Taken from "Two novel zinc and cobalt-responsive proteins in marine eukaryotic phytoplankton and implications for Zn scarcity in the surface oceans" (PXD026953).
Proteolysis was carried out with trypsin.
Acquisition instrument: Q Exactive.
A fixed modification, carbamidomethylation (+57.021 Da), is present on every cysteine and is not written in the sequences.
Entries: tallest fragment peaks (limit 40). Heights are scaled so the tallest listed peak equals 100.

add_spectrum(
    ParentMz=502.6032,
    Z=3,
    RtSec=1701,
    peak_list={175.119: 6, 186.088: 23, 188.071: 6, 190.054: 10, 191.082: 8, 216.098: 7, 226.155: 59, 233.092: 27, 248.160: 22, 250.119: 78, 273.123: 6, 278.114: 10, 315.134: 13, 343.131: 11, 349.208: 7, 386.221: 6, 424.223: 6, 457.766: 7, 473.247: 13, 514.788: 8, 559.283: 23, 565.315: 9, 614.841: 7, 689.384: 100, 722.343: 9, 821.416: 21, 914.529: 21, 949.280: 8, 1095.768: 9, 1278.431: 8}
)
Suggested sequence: NYVTNPKPTAATTK
Posterior probability: 99%
Alternative assignments: nothing close
Modifications: none
Molecular formula: C66H108N18O22
Explained intensity: 61%
Protein: FAD-binding domain-containing protein (THAPSDRAFT_22671, B8C2G9)
Protein positions: 346-359
Observed mass: 1504.788 Da
Order taken from the database: N1-Y2, P6-K7, P8-A11, T13-K14
Peak identities:
m/z 248.160: y2
m/z 349.208: y3
m/z 689.384: y7
m/z 914.529: y9
m/z 457.766: y9++
m/z 514.788: y10++
m/z 565.315: y11++
m/z 614.841: y12++
m/z 278.114: b2
m/z 250.119: a2
m/z 216.098: internal TN
m/z 226.155: internal PK